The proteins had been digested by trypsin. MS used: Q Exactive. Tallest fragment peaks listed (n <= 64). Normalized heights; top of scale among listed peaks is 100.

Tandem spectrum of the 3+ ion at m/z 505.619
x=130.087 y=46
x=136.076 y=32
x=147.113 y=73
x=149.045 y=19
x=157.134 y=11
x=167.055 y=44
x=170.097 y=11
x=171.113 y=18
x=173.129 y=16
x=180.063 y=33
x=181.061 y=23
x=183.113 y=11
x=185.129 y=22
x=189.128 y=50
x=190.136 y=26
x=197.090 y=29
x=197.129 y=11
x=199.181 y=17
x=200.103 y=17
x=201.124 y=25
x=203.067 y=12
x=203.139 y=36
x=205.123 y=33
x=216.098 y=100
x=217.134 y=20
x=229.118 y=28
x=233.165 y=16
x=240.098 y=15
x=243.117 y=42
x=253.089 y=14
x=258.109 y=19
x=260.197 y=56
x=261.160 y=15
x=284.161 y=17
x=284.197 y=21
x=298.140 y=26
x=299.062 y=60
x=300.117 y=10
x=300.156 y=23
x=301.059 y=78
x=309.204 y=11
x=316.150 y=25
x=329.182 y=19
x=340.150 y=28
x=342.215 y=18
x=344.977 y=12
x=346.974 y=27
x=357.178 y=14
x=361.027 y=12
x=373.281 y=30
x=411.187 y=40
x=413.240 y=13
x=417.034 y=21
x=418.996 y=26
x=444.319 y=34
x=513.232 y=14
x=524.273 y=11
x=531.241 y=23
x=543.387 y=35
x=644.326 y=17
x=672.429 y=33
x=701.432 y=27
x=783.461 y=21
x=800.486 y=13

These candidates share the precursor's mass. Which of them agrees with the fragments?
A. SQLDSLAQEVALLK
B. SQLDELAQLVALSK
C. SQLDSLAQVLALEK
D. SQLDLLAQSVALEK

The answer is SQLDSLAQEVALLK, option A. Match counts for b and y ions: 11 for A, 3 for B, 7 for C and 3 for D.

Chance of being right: 0.99
Peak labels: 147.113: y1; 260.197: y2; 373.281: y3; 444.319: y4; 543.387: y5; 672.429: y6; 800.486: y7; 216.098: b2; 329.182: b3; 531.241: b5; 644.326: b6; 130.087: y1-NH3; 783.461: y7-NH3; 513.232: b5-H2O; 284.197: internal-VAL; 298.140: internal-LDS-H2O; 300.156: internal-EVA; 316.150: internal-LDS; 357.178: internal-QLD; 413.240: internal-EVAL